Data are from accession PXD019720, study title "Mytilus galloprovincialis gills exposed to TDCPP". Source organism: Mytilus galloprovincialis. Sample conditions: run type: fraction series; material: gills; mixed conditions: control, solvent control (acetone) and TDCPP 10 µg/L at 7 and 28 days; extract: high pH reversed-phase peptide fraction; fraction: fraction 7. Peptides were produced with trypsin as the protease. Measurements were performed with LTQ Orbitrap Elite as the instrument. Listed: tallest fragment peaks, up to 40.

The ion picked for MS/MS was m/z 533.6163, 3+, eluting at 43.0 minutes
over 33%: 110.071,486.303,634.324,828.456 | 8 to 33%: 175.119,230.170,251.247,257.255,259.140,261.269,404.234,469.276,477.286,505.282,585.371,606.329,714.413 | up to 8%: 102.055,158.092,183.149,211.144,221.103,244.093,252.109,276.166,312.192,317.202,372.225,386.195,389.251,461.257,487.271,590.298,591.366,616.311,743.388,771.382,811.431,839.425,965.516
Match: (+229.16)-SSTEHNEVPLTR
Probability correct: 0.99
Mods: a TMT 6/10/11-plex tag on the N-terminus
Monoisotopic mass: 1597.8263 Da
Explained intensity: 88%
Cleavages seen: 11 of 11
Residues the ladder does not order: none
Peak annotations: imm H = 110.071 | b4 = 634.324 | y4 = 486.303 | y7 = 828.456 | a4 = 606.329 | b3 = 505.282 | y6 = 714.413 | y4-NH3 = 469.276 | y5 = 585.371 | y1 = 175.119 | intact tag = 230.170 | y2-NH3 = 259.140 | b2 = 404.234 | a3 = 477.286 | internal-PL-CO = 183.149 | internal-PL = 211.144 | b4-H2O = 616.311 | b3-H2O = 487.271 | imm E = 102.055 | y7-NH3 = 811.431 | b5 = 771.382 | y3 = 389.251 | internal-HN = 252.109 | y2 = 276.166 | a5 = 743.388 | y1-NH3 = 158.092 | internal-NE = 244.093 | b1 = 317.202 | b5++ = 386.195 | y8 = 965.516 | y3-NH3 = 372.225 | internal-PLT = 312.192